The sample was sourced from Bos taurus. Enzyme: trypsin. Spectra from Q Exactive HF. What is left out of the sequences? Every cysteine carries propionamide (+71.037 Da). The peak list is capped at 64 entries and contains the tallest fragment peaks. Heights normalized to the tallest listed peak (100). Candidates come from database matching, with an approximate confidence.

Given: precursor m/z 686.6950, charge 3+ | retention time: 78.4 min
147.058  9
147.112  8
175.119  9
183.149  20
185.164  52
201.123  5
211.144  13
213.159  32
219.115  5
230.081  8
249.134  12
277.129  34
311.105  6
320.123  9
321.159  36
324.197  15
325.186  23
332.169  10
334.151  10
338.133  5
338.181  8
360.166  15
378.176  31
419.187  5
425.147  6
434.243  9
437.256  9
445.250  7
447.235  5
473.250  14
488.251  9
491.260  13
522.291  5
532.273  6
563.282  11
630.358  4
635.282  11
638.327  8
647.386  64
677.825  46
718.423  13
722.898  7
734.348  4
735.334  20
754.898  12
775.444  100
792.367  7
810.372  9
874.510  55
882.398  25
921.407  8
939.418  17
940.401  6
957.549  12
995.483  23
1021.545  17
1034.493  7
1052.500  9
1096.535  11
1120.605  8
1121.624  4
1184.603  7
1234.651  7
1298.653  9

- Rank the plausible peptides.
  VLSSYPINYM[Oxidation]VGAPIVYR 99%

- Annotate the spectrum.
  {"y7": 775.44, "y5": 647.39, "y8": 874.51, "a2": 185.16, "y2-NH3": 321.16, "b2": 213.16, "internal-PIN": 325.19, "internal-PI-CO": 183.15, "y9": 1021.55, "y5^2": 324.20, "y6": 718.42, "internal-PI": 211.14, "y9-CH4SO": 957.55, "y13^2": 754.90, "internal-PINYM[Oxidation]": 635.28, "y1": 175.12, "y11": 1298.65, "internal-SSY-H2O": 320.12, "internal-YPIN": 488.25, "y2": 338.18, "y10-CH4SO": 1120.61, "y11-CH4SO": 1234.65, "y10": 1184.60, "y13-CH4SO^2": 722.90, "internal-NYM[Oxidation]": 425.15, "internal-YM[Oxidation]": 311.11, "b5-H2O": 532.27, "internal-SSY": 338.13, "internal-LS": 201.12, "internal-PINYM[Oxidation]V": 734.35, "y5-NH3": 630.36}

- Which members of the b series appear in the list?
  b2.